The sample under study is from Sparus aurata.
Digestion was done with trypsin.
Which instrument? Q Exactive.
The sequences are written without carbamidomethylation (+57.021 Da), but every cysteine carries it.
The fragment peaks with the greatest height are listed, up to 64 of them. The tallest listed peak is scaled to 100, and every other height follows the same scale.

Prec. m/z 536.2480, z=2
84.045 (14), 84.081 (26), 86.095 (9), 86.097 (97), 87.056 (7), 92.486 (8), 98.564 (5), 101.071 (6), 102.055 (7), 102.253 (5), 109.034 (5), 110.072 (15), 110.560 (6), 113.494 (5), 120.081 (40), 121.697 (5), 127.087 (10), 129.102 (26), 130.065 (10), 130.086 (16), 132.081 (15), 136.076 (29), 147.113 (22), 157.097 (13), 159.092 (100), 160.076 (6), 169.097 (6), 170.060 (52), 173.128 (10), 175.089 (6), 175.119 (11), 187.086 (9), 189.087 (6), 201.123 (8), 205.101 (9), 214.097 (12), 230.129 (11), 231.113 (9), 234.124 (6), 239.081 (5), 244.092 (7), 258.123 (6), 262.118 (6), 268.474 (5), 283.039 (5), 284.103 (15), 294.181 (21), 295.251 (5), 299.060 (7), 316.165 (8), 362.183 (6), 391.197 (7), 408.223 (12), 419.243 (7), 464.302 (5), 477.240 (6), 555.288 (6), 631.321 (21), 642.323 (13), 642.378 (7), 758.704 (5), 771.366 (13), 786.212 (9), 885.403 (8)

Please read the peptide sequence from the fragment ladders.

The 2+ precursor ion, m/z 536.2480, has neutral mass 1070.481 Da.

y ions: C-terminus first, starting mass water plus a proton (19.018):
y1 147.113: +128.095 = K
y2 294.181: +147.068 = F
y3 408.223: +114.042 = N
y4 555.288: +147.065 = F
y5 642.323: +87.035 = S
y6 771.366: +129.043 = E
y7 885.403: +114.037 = N
Gap from the last y ion to MH+: 186.09 = W

The peptide WNESFNFK is the match, with a theoretical mass of 1070.482 Da.

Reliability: confident
Assigned peaks: {"147.11": "y(1)", "294.18": "y(2)", "408.22": "y(3)", "555.29": "y(4)", "642.32": "y(5)", "771.37": "y(6)", "885.40": "y(7)", "129.10": "y(1)-H2O", "130.09": "y(1)-NH3", "391.20": "y(3)-NH3", "284.10": "b(2)-NH3", "84.05": "Imm-E-H2O", "84.08": "Imm-K-NH3", "87.06": "Imm-N", "102.06": "Imm-E", "120.08": "Imm-F", "159.09": "Imm-W"}